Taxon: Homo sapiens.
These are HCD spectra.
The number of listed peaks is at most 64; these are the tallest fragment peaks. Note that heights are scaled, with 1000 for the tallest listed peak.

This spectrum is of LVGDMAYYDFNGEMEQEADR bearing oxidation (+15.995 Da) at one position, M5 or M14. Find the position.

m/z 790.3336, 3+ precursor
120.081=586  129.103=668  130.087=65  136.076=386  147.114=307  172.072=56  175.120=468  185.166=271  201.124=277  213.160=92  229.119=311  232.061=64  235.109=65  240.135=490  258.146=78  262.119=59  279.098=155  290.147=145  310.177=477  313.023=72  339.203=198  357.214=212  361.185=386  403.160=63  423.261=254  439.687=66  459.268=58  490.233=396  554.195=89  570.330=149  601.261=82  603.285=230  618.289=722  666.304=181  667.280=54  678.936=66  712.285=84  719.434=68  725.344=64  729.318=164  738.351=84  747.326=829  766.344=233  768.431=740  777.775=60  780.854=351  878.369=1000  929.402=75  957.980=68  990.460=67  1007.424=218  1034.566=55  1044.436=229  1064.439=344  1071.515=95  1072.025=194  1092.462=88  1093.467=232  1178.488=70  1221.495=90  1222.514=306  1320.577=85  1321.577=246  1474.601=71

b7 at 766.344, y7 at 878.369 and y9 at 1064.439 can be matched with the modification on M5, but not with it on M14. LVGDM[Oxidation]AYYDFNGEMEQEADR, modified at M5.

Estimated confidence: 0.99
Assignments:
- 120.081: imm. F
- 136.076: imm. Y
- 172.072: internal-NG
- 175.120: y1
- 185.166: a2
- 213.160: b2
- 235.109: internal-AY
- 262.119: internal-FN
- 279.098: internal-YD
- 290.147: y2
- 361.185: y3
- 439.687: y7^2+
- 490.233: y4
- 601.261: y5-NH3
- 603.285: b6
- 618.289: y5
- 712.285: y12-NH3^2+
- 729.318: y6-H2O
- 738.351: a7
- 747.326: y6
- 766.344: b7
- 878.369: y7
- 929.402: b8
- 1007.424: y8
- 1044.436: b9
- 1064.439: y9
- 1178.488: y10
- 1474.601: b13-NH3